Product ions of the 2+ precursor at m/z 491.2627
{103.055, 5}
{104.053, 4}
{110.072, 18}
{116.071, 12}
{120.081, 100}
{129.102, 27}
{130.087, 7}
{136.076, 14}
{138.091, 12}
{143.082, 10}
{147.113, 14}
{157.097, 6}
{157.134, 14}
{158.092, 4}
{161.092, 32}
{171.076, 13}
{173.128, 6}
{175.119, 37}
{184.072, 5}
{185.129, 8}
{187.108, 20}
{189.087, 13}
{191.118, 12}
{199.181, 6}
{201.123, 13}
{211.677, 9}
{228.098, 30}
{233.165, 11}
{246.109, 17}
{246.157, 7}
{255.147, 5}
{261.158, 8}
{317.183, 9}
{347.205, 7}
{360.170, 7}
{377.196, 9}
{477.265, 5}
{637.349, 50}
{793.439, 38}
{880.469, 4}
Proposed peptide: TSGVFIMAR [99%]
Calculated mass: 980.5113 Da
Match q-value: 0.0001
From protein: Phosphate acetyltransferase (pta, P39646)
Residues: 149-157
Measured neutral mass: 980.511 Da
Order not fixed by the main ion series: F5-I6
Assignments: 175.119 [y1], 246.157 [y2], 377.196 [y3], 637.349 [y5], 793.439 [y7], 880.469 [y8], 189.087 [b2], 246.109 [b3], 158.092 [y1-17], 360.170 [y3-17], 171.076 [b2-18], 228.098 [b3-18], 161.092 [a2], 129.102 [internal-GV-28], 157.097 [internal-GV], 233.165 [internal-FI-28], 261.158 [internal-FI], 104.053 [imm(M)], 120.081 [imm(F)]

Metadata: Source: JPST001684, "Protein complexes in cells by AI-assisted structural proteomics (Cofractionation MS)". Source organism: Bacillus subtilis subsp. subtilis str. 168. Sample details: strain: 168. Protein digestion was performed with trypsin. MS instrument: Q Exactive.